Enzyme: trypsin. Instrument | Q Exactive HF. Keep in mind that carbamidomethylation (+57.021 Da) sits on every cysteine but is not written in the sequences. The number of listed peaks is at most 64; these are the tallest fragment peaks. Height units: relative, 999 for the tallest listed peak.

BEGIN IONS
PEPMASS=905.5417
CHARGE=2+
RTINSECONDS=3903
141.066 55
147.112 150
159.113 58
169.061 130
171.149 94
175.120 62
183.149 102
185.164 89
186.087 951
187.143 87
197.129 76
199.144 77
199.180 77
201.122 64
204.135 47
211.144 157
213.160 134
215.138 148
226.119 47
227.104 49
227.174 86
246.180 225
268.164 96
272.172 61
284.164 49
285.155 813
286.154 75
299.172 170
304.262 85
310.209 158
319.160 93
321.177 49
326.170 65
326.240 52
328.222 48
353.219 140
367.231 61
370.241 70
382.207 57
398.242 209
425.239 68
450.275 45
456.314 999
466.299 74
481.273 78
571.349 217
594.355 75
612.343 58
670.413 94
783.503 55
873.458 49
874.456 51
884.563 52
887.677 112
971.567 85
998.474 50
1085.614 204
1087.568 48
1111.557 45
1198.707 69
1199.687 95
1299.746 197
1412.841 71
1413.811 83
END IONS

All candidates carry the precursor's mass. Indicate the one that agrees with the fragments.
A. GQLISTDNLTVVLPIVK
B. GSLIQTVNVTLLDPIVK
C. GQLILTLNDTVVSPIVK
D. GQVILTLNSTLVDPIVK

D, sequence GQVILTLNSTLVDPIVK.

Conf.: 99%
Ion assignments:
y4 456.314
b2 186.087
b3 285.155
y2 246.180
y5 571.349
b4 398.242
y10 1085.614
y12 1299.746
PIV internal 310.209
PI internal 211.144
y1 147.112
LT internal 215.138
VI internal 213.160
b2-NH3 169.061
PI-CO internal 183.149
y6 670.413
VI-CO internal 185.164
LT-CO internal 187.143
IL internal 227.174
y9 971.567
IL-CO internal 199.180
LT-H2O internal 197.129
b6-H2O 594.355
y13 1412.841
y11 1198.707
LVDP internal 425.239
DPI internal 326.170
y7 783.503
y8 884.563
ILT internal 328.222